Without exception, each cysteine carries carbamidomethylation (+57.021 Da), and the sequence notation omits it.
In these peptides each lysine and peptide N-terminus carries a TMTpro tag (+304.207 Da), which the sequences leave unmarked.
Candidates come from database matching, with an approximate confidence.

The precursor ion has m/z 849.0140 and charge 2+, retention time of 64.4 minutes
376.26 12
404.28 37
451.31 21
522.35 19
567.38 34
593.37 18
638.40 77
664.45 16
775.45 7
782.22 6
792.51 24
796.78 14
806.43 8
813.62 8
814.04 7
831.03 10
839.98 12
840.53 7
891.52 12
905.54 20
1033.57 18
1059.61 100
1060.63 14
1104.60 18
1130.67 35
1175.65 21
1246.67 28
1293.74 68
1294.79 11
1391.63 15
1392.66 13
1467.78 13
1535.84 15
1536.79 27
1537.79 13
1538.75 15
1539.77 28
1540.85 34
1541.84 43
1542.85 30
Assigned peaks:
| m/z | ion |
|---|---|
| 451.31 | y1 |
| 522.35 | y2 |
| 593.37 | y3 |
| 664.45 | y4 |
| 792.51 | y5 |
| 891.52 | y6 |
| 1059.61 | y8 |
| 1130.67 | y9 |
| 1293.74 | y10 |
| 404.28 | b1 |
| 567.38 | b2 |
| 638.40 | b3 |
| 806.43 | b5 |
| 905.54 | b6 |
| 1033.57 | b7 |
| 1104.60 | b8 |
| 1175.65 | b9 |
| 1246.67 | b10 |
| 775.45 | y5-NH3 |
| 376.26 | a1 |
| 839.98 | precursor-H2O²⁺ |
| 1060.63 | y8+i |
| 1294.79 | y10+i |
First choice: VYAPAVQAAAK - firm
Calculated mass: 1696.0169 Da
Error: -2.0 ppm
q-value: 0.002
From protein: Nucleoside ABC transporter, periplasmic nucleoside-binding protein (KY5_5017, A0A291QF21)
Residues: 120-130
Taxon: Streptomyces formicae
Cleavage: one end was not made by the enzyme
Residues the ladder does not order: P4-A5

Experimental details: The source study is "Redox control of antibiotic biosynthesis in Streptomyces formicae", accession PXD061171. The specimen is from Streptomyces formicae. Experimental condition: material: whole-cell biomass; medium: SFM agar; time: 5 days growth. Digestion enzyme: trypsin. Fragmentation: CID; instrument: Orbitrap Eclipse. The fragment scans are low resolution (about ±0.5 m/z).